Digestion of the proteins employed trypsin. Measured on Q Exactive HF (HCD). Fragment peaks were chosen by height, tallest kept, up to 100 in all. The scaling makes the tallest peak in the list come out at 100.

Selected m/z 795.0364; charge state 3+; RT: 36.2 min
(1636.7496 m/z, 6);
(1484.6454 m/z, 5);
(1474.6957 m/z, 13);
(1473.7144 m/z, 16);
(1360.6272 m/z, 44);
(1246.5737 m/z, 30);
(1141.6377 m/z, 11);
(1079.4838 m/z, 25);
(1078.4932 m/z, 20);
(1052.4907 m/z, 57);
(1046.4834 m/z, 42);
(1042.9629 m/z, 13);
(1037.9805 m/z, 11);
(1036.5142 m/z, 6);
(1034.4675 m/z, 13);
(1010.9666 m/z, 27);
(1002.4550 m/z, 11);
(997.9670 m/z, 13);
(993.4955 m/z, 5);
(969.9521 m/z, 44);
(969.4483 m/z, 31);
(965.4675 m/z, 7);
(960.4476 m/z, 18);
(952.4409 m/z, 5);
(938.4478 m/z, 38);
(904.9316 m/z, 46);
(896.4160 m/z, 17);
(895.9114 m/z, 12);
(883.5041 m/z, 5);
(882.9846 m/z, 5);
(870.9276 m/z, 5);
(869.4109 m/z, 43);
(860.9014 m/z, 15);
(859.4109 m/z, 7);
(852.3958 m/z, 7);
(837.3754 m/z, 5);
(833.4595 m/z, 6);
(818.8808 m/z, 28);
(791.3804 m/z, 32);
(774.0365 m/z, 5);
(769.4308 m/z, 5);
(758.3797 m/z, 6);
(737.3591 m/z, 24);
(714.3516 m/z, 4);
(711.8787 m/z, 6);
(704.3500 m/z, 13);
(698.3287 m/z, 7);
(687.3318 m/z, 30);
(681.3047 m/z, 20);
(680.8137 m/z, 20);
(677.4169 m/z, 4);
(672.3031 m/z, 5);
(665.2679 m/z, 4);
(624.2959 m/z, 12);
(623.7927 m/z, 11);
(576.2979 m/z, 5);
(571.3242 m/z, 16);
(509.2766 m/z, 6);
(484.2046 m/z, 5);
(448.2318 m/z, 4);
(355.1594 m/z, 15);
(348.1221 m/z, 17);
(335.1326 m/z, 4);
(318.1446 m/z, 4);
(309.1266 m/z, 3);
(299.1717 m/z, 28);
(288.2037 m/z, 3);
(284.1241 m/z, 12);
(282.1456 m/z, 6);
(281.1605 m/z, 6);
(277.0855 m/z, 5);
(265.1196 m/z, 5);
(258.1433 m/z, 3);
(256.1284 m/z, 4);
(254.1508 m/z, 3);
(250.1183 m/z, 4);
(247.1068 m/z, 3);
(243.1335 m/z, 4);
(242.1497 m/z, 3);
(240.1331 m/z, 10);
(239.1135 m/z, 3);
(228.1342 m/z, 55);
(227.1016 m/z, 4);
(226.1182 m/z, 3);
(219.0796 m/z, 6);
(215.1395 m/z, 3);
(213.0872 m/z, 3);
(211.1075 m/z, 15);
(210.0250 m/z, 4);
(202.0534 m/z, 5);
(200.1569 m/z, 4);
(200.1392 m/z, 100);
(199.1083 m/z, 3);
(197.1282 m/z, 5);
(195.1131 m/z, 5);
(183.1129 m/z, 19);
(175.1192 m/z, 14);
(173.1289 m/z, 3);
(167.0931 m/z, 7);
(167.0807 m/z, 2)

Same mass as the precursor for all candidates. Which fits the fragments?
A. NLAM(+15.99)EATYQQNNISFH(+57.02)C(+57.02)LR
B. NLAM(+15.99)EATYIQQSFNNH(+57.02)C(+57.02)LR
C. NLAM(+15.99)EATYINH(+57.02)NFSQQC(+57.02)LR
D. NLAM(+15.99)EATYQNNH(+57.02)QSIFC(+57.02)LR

Answer: C

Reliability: high, 90%
Ions assigned: y1 at 175.1192 | y2 at 288.2037 | y3 at 448.2318 | y4 at 576.2979 | y5 at 704.3500 | y6 at 791.3804 | y7 at 938.4478 | y8 at 1052.4907 | y9 at 1246.5737 | y9^2 at 623.7927 | y10 at 1360.6272 | y10^2 at 680.8137 | y11 at 1473.7144 | y11^2 at 737.3591 | y12 at 1636.7496 | y12^2 at 818.8808 | y13^2 at 869.4109 | y14^2 at 904.9316 | y15^2 at 969.4483 | y16^2 at 1042.9629 | y17^2 at 1078.4932 | b2 at 228.1342 | b3 at 299.1717 | y5-NH3 at 687.3318 | y8-H2O at 1034.4675 | y10-NH3^2 at 672.3031 | y13-NH3^2 at 860.9014 | y14-NH3^2 at 896.4160 | y15-H2O^2 at 960.4476 | y16-CH4SO^2 at 1010.9666 | y17-CH4SO^2 at 1046.4834 | b2-NH3 at 211.1075 | b3-H2O at 281.1605 | b3-NH3 at 282.1456 | b15-NH3^2 at 895.9114 | a2 at 200.1392 | int. AM(+15.99) at 219.0796 | int. TY-H2O at 247.1068 | int. TY at 265.1196 | int. M(+15.99)E at 277.0855 | int. AM(+15.99)E at 348.1221 | y9^2+i at 624.2959 | y15^2+i at 969.9521